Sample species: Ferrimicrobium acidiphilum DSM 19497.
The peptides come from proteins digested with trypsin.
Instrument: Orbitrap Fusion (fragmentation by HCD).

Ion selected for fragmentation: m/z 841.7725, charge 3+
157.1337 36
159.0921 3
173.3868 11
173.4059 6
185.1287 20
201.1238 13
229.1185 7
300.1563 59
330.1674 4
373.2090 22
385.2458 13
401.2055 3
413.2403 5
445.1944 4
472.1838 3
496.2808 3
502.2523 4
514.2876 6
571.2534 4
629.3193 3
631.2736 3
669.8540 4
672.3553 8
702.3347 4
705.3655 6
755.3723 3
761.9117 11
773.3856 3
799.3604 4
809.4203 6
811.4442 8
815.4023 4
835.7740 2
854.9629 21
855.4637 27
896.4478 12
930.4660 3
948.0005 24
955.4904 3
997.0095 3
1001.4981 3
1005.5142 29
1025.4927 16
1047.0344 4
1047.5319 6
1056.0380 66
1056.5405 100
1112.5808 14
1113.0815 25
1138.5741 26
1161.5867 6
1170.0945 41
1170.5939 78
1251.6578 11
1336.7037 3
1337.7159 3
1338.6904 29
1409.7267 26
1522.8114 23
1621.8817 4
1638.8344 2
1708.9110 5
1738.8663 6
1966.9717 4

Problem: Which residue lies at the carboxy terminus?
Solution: K, lysine.

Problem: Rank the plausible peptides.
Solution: ALDITDWSVLASILESHGLEPEK
Estimated confidence: very high, 99%

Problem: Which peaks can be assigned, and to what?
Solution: 157.1337 = a(2) | 159.0921 = imm(W) | 185.1287 = b(2) | 201.1238 = internal SI | 229.1185 = internal LD | 300.1563 = b(3) | 330.1674 = internal DIT | 373.2090 = y(3) | 385.2458 = a(4) | 413.2403 = b(4) | 445.1944 = internal DITD | 496.2808 = b(5)-H2O | 502.2523 = y(4) | 514.2876 = b(5) | 629.3193 = b(6) | 669.8540 = y(12)^2+ | 672.3553 = y(6) | 705.3655 = y(13)^2+ | 761.9117 = y(14)^2+ | 809.4203 = y(7) | 811.4442 = y(15)^2+ | 815.4023 = b(7) | 835.7740 = p-H2O^3+ | 854.9629 = y(16)^2+ | 855.4637 = y(16)^2+ iso1 | 896.4478 = y(8) | 948.0005 = y(17)^2+ | 997.0095 = y(18)-NH3^2+ | 1001.4981 = b(9) | 1005.5142 = y(18)^2+ | 1025.4927 = y(9) | 1047.0344 = y(19)-H2O^2+ | 1047.5319 = y(19)-NH3^2+ | 1056.0380 = y(19)^2+ | 1056.5405 = y(19)^2+ iso1 | 1112.5808 = y(20)^2+ | 1113.0815 = y(20)^2+ iso1 | 1138.5741 = y(10) | 1161.5867 = y(21)-NH3^2+ | 1170.0945 = y(21)^2+ | 1170.5939 = y(21)^2+ iso1 | 1251.6578 = y(11) | 1338.6904 = y(12) | 1409.7267 = y(13) | 1522.8114 = y(14) | 1621.8817 = y(15) | 1708.9110 = y(16)

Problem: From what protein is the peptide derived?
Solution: DSBA-like thioredoxin domain protein (FEAC_00730, A0A0D8FY52), residues 94 to 116.

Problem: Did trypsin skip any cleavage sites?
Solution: Missed cleavages: none.

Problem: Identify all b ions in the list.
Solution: b2, b3, b4, b5, b6, b7 and b9.

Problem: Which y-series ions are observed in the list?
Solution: y3, y4, y6, y7, y8, y9, y10, y11, y12, y13, y14, y15, y16, y17, y18, y19, y20 and y21.